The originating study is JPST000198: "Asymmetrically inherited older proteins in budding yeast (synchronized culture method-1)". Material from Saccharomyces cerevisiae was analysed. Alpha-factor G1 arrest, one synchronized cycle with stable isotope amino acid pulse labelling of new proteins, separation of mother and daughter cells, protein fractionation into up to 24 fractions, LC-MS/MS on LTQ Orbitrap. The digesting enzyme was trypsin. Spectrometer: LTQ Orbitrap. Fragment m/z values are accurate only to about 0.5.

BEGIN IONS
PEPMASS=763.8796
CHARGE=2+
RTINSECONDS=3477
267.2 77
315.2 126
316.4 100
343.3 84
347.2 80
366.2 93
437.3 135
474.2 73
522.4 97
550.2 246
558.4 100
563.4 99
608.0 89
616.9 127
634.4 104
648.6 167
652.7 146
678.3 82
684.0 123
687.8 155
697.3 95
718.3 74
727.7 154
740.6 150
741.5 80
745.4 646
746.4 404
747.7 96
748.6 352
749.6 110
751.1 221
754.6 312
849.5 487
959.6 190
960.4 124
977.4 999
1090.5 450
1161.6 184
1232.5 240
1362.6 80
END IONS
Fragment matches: a2 (267.2); y3 (347.2); b3 (366.2); b4 (437.3); a5 (522.4); b5 (550.2); y5 (563.4); y12-H2O²⁺ (608.0); y12²⁺ (616.9); y6 (634.4); b6 (678.3); y7 (748.6); y7 isotope (749.6); precursor-H2O²⁺ (754.6); y8 (849.5); y9-H2O (959.6); y9-H2O isotope (960.4); y9 (977.4); y10 (1090.5); y11 (1161.6); y12 (1232.5); b13-H2O (1362.6)
Top hit: YMAAIQTNASESIK (prob. 99%)
Theoretical neutral mass: 1525.7446 Da | Error: +0.0 ppm | Backbone bonds with an ion: 9 of 13 | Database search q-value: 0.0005 | Source protein: 5-oxoprolinase (OXP1, P28273) | Neutral mass: 1525.745 Da | Order taken from the database: Y1-M2, S10-E11, S12-K14